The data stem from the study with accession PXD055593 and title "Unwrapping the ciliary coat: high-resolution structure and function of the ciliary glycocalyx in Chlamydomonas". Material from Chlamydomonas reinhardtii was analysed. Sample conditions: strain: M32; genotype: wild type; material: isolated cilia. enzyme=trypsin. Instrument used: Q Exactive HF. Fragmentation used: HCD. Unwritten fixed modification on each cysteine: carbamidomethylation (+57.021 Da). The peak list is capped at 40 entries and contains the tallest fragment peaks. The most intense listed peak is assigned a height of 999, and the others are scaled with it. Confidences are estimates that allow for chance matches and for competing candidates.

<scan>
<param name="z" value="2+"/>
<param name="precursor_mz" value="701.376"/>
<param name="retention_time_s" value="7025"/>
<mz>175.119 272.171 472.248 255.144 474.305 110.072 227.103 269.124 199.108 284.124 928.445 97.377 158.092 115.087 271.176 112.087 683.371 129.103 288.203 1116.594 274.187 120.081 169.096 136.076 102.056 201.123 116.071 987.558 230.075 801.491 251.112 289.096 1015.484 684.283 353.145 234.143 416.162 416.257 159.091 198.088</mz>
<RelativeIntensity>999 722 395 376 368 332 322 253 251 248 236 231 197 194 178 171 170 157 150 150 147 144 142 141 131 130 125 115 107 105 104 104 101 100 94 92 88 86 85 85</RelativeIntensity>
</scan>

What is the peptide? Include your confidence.
EREWVLDSVIR - 99%

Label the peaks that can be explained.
[(175.119, "y1"), (288.203, "y2"), (474.305, "y4"), (801.491, "y7"), (987.558, "y8"), (1116.594, "y9"), (928.445, "b7"), (1015.484, "b8"), (158.092, "y1-NH3"), (271.176, "y2-NH3"), (269.124, "b2-NH3"), (102.056, "a1"), (112.087, "imm. R-NH3"), (159.091, "imm. W")]

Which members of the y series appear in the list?
y1, y2, y4, y7, y8 and y9.

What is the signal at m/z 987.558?
It is y8 at m/z 987.558: the last 8 residues (WVLDSVIR), charge 1+.

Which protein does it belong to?
Intraflagellar transport protein 122 homolog (IFT122, H9CTG6), residues 405 to 415.